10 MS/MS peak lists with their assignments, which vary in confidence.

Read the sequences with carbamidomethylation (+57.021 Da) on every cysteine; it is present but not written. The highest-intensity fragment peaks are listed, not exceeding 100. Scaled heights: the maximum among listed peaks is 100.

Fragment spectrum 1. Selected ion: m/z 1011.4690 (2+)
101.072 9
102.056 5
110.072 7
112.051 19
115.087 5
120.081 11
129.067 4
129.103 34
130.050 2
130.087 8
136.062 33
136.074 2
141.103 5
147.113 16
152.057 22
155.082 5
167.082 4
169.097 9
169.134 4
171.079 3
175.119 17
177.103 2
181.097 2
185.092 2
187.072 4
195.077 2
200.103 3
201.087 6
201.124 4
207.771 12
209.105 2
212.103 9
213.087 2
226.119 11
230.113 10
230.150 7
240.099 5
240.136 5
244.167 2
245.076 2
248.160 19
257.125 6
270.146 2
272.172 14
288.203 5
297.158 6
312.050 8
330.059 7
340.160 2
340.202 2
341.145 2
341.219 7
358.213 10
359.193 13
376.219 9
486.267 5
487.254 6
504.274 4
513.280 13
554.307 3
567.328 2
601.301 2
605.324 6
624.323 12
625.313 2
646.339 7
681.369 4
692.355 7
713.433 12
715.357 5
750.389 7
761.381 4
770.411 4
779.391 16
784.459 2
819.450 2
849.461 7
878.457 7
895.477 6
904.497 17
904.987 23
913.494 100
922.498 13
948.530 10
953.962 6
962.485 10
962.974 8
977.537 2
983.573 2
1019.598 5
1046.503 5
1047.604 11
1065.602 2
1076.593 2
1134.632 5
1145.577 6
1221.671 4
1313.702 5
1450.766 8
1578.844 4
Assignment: STVS[+79.9663]RPAS[+79.9663]VVVSSTQQTK
Confidence: 35%
Lower-ranked matches: ST[+79.9663]VSRPAS[+79.9663]VVVSSTQQTK (confidence 30%); S[+79.9663]TVSRPAS[+79.9663]VVVSSTQQTK (confidence 30%)
The fragments leave the site open.
Explained peaks for the first candidate: 101.072 imm Q, 129.103 y1-H2O, 130.087 y1-NH3, 147.113 y1, 171.079 b2-H2O, 230.150 y2-H2O, 248.160 y2, 270.146 b3-H2O, 358.213 y3-H2O, 359.193 y3-NH3, 376.219 y3, 486.267 y4-H2O, 487.254 y4-NH3, 504.274 y4, 513.280 b5-H3PO4, 605.324 y5, 681.369 b7-H3PO4, 692.355 y6, 761.381 y7-H2O, 779.391 y7, 878.457 y8, 962.485 parent-H3PO4++, 1046.503 b10-H3PO4, 1076.593 y10, 1145.577 b11-H3PO4, 1313.702 y13-H3PO4

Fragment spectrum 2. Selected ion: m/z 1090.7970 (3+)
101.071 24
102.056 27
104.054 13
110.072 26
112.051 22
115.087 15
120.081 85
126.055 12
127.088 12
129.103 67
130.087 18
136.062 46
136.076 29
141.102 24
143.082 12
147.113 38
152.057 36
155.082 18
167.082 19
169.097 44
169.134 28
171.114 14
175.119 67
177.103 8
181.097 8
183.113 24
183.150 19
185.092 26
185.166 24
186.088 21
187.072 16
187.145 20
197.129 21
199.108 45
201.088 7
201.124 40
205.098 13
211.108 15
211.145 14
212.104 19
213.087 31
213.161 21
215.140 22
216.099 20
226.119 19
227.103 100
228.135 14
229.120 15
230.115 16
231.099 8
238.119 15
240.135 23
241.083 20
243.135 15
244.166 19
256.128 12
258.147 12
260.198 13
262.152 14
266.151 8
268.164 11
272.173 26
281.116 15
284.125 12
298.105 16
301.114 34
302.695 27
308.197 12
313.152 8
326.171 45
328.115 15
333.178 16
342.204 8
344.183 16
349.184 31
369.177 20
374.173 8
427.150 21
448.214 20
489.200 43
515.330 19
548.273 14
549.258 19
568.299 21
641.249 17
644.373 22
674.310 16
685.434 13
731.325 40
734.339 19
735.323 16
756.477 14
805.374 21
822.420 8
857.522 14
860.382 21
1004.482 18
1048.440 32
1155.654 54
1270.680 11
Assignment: QTT[+79.9663]MMS[+79.9663]NASDDTAIPEFDPNSTAGILVQR
Confidence: 25%
Lower-ranked matches: QTT[+79.9663]MMSNAS[+79.9663]DDTAIPEFDPNSTAGILVQR (confidence 20%); QTTMMS[+79.9663]NAS[+79.9663]DDTAIPEFDPNSTAGILVQR (confidence 15%); QTT[+79.9663]MMSNASDDT[+79.9663]AIPEFDPNSTAGILVQR (confidence 10%); none of these (confidence 30%)
The fragments leave the site open.
Explained peaks for the first candidate: 101.071 a1, 102.056 imm E, 104.054 imm M, 120.081 imm F, 175.119 y1, 212.104 b2-H2O, 213.087 b2-NH3, 230.115 b2, 313.152 b3-H3PO4, 515.330 y4, 685.434 y6, 756.477 y7, 822.420 y15++, 857.522 y8, 1155.654 y11, 1270.680 y12

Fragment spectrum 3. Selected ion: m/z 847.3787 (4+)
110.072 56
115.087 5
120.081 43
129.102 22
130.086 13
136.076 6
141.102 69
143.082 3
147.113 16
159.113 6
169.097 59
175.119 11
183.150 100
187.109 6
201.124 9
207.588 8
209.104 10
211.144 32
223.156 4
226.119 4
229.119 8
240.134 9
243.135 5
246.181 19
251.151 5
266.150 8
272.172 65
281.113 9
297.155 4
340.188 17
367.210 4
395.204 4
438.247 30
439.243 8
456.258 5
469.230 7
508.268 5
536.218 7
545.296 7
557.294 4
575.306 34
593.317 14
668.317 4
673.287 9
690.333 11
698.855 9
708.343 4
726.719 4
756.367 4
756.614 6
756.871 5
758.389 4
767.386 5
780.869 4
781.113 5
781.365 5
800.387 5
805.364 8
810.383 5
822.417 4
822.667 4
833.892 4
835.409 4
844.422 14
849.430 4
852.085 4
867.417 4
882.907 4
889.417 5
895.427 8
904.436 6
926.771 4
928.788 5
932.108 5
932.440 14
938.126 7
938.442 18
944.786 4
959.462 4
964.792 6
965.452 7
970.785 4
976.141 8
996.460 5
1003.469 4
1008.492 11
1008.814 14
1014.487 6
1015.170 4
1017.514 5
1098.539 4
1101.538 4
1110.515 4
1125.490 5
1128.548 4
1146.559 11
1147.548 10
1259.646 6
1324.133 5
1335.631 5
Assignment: PAPIEEGSNTPGRQS[+79.9663]PGHHIELVDDHPS[+79.9663]PR
Confidence: 85%
Lower-ranked matches: PAPIEEGSNT[+79.9663]PGRQSPGHHIELVDDHPS[+79.9663]PR (confidence 10%)
The fragments leave the site open.
Explained peaks for the first candidate: 110.072 imm H, 141.102 a2, 169.097 b2, 175.119 y1, 183.150 int. PI-CO, 211.144 int. PI, 223.156 int. HI-CO, 243.135 int. IE, 251.151 int. HI, 266.150 b3, 272.172 y2, 340.188 int. PIE, 438.247 y4-H3PO4, 439.243 int. PGRQ, 469.230 int. PIEE, 508.268 b5, 536.218 y4, 575.306 y5-H3PO4, 673.287 y5, 690.333 y6-H3PO4, 698.855 y12-H3PO4++, 767.386 y13-H3PO4++, 781.365 b8, 805.364 y7-H3PO4, 844.422 y15-H3PO4++, 867.417 a9, 895.427 b9, 904.436 y8-H3PO4, 996.460 b10, 1017.514 y9-H3PO4, 1146.559 y10-H3PO4, 1259.646 y11-H3PO4

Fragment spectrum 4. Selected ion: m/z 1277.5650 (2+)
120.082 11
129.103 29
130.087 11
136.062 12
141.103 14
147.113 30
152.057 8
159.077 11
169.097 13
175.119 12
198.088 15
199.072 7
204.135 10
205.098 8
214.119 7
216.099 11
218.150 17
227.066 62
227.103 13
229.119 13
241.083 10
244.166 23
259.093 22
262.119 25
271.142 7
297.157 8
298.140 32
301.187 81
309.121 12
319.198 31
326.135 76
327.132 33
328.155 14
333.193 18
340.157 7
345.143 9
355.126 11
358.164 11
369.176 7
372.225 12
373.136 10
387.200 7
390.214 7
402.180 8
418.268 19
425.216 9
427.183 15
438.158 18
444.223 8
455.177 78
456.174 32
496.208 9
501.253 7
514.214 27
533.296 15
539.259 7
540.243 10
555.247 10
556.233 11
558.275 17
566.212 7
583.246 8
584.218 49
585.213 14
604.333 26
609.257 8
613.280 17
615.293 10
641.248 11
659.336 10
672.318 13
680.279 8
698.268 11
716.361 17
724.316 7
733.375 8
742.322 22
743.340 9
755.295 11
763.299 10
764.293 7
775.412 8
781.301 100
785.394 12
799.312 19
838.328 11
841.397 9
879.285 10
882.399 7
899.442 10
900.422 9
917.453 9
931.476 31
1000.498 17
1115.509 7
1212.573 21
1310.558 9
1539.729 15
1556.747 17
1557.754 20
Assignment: FGGVGSAGGLNPETPDS[+79.9663]PTEADVTAK
Confidence: 98%
Explained peaks: 120.082 imm F, 129.103 y1-H2O, 130.087 y1-NH3, 147.113 y1, 198.088 int. GSA-H2O, 205.098 b2, 214.119 int. GGV, 216.099 int. GSA, 218.150 y2, 262.119 b3, 271.142 int. GGVG, 301.187 y3-H2O, 319.198 y3, 418.268 y4, 514.214 int. PTEAD, 533.296 y5, 558.275 b7-H2O, 604.333 y6, 615.293 b8-H2O, 672.318 b9-H2O, 733.375 y7, 785.394 b10-H2O, 899.442 b11-H2O, 900.422 b11-NH3, 917.453 b11, 931.476 y9, 1000.498 y10-H3PO4, 1212.573 y12-H3PO4, 1310.558 y12, 1539.729 y15-H3PO4

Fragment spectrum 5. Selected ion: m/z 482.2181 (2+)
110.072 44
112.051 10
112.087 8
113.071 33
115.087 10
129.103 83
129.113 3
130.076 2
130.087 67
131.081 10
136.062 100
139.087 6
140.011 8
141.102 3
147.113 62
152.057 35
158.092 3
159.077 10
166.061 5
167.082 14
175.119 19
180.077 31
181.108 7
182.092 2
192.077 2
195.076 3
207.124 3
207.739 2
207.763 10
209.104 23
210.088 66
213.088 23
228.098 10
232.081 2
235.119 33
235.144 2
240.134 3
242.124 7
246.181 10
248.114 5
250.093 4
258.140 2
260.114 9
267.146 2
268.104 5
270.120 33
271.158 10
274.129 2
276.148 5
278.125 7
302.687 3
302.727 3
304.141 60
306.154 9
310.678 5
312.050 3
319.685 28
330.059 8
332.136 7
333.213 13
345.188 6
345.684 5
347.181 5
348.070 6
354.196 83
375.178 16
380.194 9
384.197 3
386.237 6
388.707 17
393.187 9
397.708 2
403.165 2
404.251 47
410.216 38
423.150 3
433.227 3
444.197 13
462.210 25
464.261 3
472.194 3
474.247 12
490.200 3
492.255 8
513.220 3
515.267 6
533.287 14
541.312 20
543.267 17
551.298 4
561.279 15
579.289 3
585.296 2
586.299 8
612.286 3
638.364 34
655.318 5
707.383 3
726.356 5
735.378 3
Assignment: ASS[+79.9663]PHASVK
Confidence: 99%
Explained peaks: 110.072 imm H, 129.103 y1-H2O, 130.087 y1-NH3, 131.081 a2, 147.113 y1, 159.077 b2, 228.098 b3-H3PO4, 246.181 y2, 271.158 y5++, 306.154 int. PHA, 310.678 y6-H2O++, 319.685 y6++, 333.213 y3, 354.196 y7-H3PO4++, 386.237 y4-H2O, 393.187 int. PHAS, 397.708 y8-H3PO4++, 404.251 y4, 433.227 parent-H3PO4++, 462.210 b5-H3PO4, 492.255 int. PHASV, 541.312 y5, 638.364 y6, 707.383 y7-H3PO4

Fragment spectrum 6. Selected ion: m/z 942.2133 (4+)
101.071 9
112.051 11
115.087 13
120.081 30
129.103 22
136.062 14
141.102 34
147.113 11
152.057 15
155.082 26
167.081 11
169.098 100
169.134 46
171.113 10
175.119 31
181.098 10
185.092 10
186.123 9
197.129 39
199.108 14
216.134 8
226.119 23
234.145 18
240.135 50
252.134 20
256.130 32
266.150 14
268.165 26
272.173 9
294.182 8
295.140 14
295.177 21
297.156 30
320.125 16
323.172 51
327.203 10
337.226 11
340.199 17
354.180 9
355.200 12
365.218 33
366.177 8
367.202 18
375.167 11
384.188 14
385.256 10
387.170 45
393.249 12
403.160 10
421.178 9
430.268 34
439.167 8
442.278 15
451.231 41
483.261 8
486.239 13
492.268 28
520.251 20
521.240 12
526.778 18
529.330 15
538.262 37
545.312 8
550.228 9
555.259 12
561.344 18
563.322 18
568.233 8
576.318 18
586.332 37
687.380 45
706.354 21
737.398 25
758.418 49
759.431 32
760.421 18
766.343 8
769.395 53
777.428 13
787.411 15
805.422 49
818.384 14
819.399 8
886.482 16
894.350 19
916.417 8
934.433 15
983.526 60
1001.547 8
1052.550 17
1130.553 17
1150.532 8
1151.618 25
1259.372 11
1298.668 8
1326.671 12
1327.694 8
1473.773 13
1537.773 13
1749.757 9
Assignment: FDGFTPTPAPVPVPGPAQSPAVPAAM[+15.9949]VS[+79.9663]PQATGSGPIR
Confidence: 90%
Explained peaks: 101.071 imm Q, 120.081 imm F, 175.119 y1, 226.119 int. GPA, 240.135 int. PAA, 252.134 int. PGP, 256.130 int. SPA, 266.150 int. PAP, 268.165 int. APV, 294.182 int. PVP, 297.156 int. PAQ, 320.125 b3, 323.172 int. PGPA, 354.180 int. GPAQ, 355.200 int. SPAV, 365.218 int. PAPV, 384.188 int. PAQS, 385.256 y3, 387.170 int. PAAM[+15.9949], 393.249 int. PVPV, 442.278 y4, 451.231 int. PGPAQ, 483.261 y10-H2O++, 486.239 int. PAAM[+15.9949]V, 492.268 y10++, 526.778 y11-H3PO4++, 538.262 int. PGPAQS, 550.228 b5-H2O, 561.344 int. PAPVPV, 563.322 int. PTPAPV, 576.318 y12-H3PO4++, 586.332 y6, 687.380 y7, 758.418 y8, 766.343 b7, 769.395 y16-H3PO4++, 818.384 y16++, 886.482 y9, 916.417 b9-H2O, 934.433 b9, 983.526 y10, 1052.550 y11-H3PO4, 1130.553 b11, 1150.532 y11, 1151.618 y12-H3PO4, 1326.671 b13, 1537.773 y16-H3PO4

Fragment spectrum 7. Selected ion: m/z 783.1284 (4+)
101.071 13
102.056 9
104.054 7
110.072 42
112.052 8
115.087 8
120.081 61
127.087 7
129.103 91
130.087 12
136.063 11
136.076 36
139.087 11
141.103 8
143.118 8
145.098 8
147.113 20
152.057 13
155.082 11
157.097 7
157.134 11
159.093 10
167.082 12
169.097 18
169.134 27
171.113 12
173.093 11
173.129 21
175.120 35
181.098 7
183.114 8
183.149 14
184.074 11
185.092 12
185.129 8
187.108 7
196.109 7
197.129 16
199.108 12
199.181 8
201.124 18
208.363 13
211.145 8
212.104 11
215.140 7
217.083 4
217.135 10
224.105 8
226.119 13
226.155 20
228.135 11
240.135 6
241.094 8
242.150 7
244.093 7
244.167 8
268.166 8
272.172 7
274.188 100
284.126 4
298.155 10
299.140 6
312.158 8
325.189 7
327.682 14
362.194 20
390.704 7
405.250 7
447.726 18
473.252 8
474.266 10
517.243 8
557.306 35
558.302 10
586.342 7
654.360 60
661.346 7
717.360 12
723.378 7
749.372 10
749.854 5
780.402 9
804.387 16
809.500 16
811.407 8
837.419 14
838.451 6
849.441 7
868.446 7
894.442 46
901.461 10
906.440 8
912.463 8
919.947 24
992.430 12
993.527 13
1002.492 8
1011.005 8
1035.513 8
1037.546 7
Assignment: KWSDSLSPTIMNHLGGNVTVGGGS[+79.9663]PPADVR
Confidence: 99%
Explained peaks: 104.054 imm M, 110.072 imm H, 159.093 imm W, 175.120 y1, 228.135 int. LGG, 274.188 y2, 284.126 int. PAD, 298.155 b2-NH3, 327.682 y6++, 362.194 y7-H3PO4++, 390.704 y8-H3PO4++, 447.726 y10-H3PO4++, 517.243 b4, 557.306 y5, 654.360 y6, 717.360 b6, 723.378 y7-H3PO4, 749.372 b13++, 780.402 y8-H3PO4, 804.387 b7, 837.419 y9-H3PO4, 894.442 y10-H3PO4, 919.947 b17++, 992.430 y10, 993.527 y11-H3PO4, 1002.492 b9, 1011.005 b19-H2O++

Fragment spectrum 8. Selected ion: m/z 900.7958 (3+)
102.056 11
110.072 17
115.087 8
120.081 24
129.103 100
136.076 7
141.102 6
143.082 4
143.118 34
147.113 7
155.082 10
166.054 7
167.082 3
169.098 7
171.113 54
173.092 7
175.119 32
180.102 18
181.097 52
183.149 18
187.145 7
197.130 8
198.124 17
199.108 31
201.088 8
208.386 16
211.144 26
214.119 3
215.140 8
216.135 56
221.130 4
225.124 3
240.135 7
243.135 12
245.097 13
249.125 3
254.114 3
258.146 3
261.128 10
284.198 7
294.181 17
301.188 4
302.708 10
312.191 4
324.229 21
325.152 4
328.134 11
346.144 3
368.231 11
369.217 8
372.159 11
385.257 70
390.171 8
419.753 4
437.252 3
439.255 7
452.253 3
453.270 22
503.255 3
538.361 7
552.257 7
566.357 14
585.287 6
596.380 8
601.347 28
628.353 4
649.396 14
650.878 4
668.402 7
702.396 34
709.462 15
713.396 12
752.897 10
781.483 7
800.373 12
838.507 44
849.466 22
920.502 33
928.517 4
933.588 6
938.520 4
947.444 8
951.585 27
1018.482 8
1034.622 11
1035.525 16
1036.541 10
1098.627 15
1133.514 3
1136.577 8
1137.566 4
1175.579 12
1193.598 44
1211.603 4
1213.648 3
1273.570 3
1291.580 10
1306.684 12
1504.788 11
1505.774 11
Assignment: GLSKPLLELM[+15.9949]PTLGTDAFTFS[+79.9663]PIR
Confidence: 99%
Explained peaks: 102.056 imm E, 120.081 imm F, 143.118 a2, 171.113 b2, 175.119 y1, 181.097 int. PT-H2O, 183.149 int. PL-CO, 187.145 int. TL-CO, 197.130 int. TL-H2O, 198.124 int. SK-H2O, 199.108 int. PT, 211.144 int. PL, 215.140 int. TL, 216.135 int. SK, 221.130 int. FT-CO, 225.124 int. LE-H2O, 240.135 b3-H2O, 243.135 int. LE, 245.097 int. M[+15.9949]P, 249.125 int. FT, 258.146 b3, 261.128 int. LM[+15.9949], 294.181 int. PTL-H2O, 312.191 int. PTL, 324.229 int. PLL, 328.134 int. M[+15.9949]PT-H2O, 346.144 int. M[+15.9949]PT, 368.231 b4-H2O, 369.217 b4-NH3, 372.159 int. ELM[+15.9949]-H2O, 385.257 y3, 390.171 int. ELM[+15.9949], 419.753 b8++, 453.270 int. PLLE, 503.255 int. LELM[+15.9949], 552.257 y4, 566.357 int. PLLEL, 585.287 int. PTLGTD, 596.380 b6, 601.347 y5-H3PO4, 702.396 y6-H3PO4, 709.462 b7, 713.396 int. PLLELM[+15.9949], 752.897 y14-H3PO4++, 800.373 y6, 838.507 b8, 849.466 y7-H3PO4, 920.502 y8-H3PO4, 933.588 b9-H2O, 947.444 y7, 951.585 b9, 1018.482 y8, 1034.622 b10-CH4SO, 1035.525 y9-H3PO4, 1098.627 b10, 1133.514 y9, 1136.577 y10-H3PO4, 1193.598 y11-H3PO4, 1273.570 y11-H2O, 1291.580 y11, 1306.684 y12-H3PO4, 1504.788 y14-H3PO4

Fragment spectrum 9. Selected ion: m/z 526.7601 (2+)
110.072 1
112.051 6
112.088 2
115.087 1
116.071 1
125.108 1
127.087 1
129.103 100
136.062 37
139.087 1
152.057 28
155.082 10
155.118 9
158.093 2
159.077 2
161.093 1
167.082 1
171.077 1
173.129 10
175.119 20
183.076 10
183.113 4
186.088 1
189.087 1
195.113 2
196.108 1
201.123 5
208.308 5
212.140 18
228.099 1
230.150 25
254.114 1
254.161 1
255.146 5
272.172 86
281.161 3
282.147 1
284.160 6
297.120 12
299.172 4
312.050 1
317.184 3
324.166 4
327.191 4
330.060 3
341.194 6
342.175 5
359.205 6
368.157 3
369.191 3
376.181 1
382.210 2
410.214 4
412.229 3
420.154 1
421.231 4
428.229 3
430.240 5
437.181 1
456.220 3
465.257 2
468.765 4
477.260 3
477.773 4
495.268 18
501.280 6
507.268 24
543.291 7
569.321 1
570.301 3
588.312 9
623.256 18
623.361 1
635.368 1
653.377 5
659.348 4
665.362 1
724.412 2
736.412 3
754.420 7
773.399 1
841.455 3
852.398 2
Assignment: LSTKPSS[+79.9663]PR
Confidence: 65%
Lower-ranked matches: LSTKPS[+79.9663]SPR (confidence 30%)
The fragments leave the site open.
Explained peaks for the first candidate: 112.088 imm R-NH3, 158.093 y1-NH3, 173.129 a2, 175.119 y1, 183.113 b2-H2O, 201.123 b2, 254.161 y2-H2O, 255.146 y2-NH3, 272.172 y2, 284.160 b3-H2O, 299.172 int. STK-H2O, 317.184 int. STK, 327.191 y6-H3PO4++, 341.194 y3-H3PO4, 376.181 y6++, 421.231 y8-H3PO4++, 428.229 y4-H3PO4, 477.773 parent-H3PO4++, 623.256 y5, 653.377 y6-H3PO4, 754.420 y7-H3PO4, 841.455 y8-H3PO4, 852.398 y7

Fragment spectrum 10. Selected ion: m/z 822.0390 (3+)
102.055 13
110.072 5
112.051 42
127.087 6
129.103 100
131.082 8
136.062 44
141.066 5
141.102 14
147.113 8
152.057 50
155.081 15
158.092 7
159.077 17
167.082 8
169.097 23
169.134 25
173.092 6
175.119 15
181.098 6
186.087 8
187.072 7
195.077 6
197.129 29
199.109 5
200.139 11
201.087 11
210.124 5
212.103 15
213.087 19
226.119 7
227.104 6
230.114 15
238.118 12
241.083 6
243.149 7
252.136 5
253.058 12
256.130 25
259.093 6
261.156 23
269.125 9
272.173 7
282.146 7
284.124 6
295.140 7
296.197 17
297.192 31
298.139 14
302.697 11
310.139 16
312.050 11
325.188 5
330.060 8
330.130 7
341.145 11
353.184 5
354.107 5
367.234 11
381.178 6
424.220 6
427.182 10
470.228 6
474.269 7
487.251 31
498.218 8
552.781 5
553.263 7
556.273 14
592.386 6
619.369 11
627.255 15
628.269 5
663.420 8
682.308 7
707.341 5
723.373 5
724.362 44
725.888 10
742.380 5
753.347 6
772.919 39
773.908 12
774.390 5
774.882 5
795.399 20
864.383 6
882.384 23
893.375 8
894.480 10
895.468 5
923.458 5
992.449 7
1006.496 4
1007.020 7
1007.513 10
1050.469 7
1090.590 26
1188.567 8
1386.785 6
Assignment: TAT[+79.9663]PAEEAEPAKPVVAPAS[+79.9663]PENK
Confidence: 70%
Lower-ranked matches: T[+79.9663]ATPAEEAEPAKPVVAPAS[+79.9663]PENK (confidence 25%)
The fragments leave the site open.
Explained peaks for the first candidate: 102.055 imm E, 129.103 y1-H2O, 131.082 y2++, 147.113 y1, 155.081 b2-H2O, 173.092 b2, 256.130 b3-H3PO4, 261.156 y2, 296.197 int. PVV, 297.192 int. PAK, 298.139 int. PAE, 330.130 int. AEE, 341.145 int. PEN, 353.184 b4-H3PO4, 354.107 b3, 367.234 int. PVVA, 424.220 b5-H3PO4, 427.182 int. PAEE, 470.228 y4-NH3, 487.251 y4, 498.218 int. PAEEA, 553.263 b6-H3PO4, 556.273 y5-H3PO4, 592.386 int. PAKPVV, 682.308 b7-H3PO4, 724.362 y7-H3PO4, 753.347 b8-H3PO4, 795.399 y8-H3PO4, 882.384 b9-H3PO4, 893.375 y8, 992.449 y9, 1007.020 y20-H3PO4++, 1007.513 y20-H3PO4++ isotope, 1050.469 b11-H3PO4, 1090.590 y11-H3PO4, 1188.567 y11, 1386.785 y14-H3PO4

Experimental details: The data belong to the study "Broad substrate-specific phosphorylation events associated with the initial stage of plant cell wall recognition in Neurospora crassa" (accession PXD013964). The sample was prepared from Neurospora crassa. The study asks how Neurospora crassa changes protein phosphorylation in the first minutes after sensing plant cell wall-related sugars. Sucrose-grown wild-type mycelium was starved briefly, then shifted for 2 min to D-galacturonic acid plus L-rhamnose, D-glucose, D-xylose, cellobiose or glucomannodextrins, or kept for 1 h without carbon, with 4 biological replicates. Global proteome and IMAC-enriched phosphoproteome were measured label-free. Digestion of the proteins employed trypsin. MS instrument: Q Exactive.